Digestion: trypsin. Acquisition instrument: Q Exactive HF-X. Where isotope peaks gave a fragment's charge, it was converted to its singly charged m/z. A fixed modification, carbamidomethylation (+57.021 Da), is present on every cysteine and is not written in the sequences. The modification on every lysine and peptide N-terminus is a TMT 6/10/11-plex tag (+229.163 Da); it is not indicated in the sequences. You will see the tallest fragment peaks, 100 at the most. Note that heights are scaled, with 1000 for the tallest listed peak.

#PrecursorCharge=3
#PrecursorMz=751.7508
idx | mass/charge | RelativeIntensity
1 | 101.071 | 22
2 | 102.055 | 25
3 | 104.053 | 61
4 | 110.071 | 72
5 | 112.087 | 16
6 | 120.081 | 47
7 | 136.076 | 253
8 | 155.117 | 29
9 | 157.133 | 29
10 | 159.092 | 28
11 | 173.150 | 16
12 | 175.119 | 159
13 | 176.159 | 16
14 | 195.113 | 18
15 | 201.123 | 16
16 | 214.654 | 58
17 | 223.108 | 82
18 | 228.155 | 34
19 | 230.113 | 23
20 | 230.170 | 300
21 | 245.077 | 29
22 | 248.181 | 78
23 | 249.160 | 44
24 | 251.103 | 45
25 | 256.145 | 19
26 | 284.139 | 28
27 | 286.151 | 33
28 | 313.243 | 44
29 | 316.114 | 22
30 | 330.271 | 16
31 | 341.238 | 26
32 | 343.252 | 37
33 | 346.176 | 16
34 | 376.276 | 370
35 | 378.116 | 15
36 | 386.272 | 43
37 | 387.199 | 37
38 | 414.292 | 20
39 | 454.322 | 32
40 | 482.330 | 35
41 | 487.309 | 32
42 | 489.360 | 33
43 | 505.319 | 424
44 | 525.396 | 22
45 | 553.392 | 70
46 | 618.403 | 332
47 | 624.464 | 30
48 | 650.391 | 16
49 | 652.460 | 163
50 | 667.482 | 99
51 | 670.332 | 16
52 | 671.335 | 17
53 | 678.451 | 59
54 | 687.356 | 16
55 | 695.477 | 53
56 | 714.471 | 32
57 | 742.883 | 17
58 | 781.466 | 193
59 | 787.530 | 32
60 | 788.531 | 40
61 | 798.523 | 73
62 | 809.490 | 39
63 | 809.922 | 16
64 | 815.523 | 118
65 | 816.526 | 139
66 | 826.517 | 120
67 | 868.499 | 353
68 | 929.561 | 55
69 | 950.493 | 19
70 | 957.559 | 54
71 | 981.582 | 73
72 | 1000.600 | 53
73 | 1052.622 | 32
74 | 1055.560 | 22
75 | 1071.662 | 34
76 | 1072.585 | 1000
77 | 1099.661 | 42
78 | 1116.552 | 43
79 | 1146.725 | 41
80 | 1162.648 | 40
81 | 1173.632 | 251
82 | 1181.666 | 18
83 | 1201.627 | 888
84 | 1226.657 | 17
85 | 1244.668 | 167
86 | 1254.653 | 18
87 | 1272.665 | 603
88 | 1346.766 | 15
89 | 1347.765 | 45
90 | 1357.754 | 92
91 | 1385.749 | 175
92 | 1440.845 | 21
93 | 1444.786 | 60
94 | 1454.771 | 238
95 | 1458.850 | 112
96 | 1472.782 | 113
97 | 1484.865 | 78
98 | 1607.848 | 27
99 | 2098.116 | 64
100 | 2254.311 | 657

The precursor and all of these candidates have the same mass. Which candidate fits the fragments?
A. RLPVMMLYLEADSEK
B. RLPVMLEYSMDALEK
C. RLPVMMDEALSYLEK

Answer: C

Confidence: high
Matched peaks: 376.276 (y1), 505.319 (y2), 618.403 (y3), 781.466 (y4), 868.499 (y5), 981.582 (y6), 1052.622 (y7), 1181.666 (y8), 386.272 (b1), 695.477 (b4), 826.517 (b5), 957.559 (b6), 1072.585 (b7), 1201.627 (b8), 1272.665 (b9), 1385.749 (b10), 1472.782 (b11), 487.309 (y2-H2O), 482.330 (b2-NH3), 678.451 (b4-NH3), 809.490 (b5-NH3), 1055.560 (b7-NH3), 1254.653 (b9-H2O), 1454.771 (b11-H2O), 667.482 (a4), 798.523 (a5), 929.561 (a6), 1173.632 (a8), 1244.668 (a9), 1357.754 (a10), 1444.786 (a11), 201.123 (int LS), 223.108 (int SY-CO), 245.077 (int DE), 251.103 (int SY), 316.114 (int DEA), 378.116 (int MMD), 102.055 (immonium E), 104.053 (immonium M), 112.087 (immonium R-NH3), 136.076 (immonium Y), 230.170 (cleaved tag)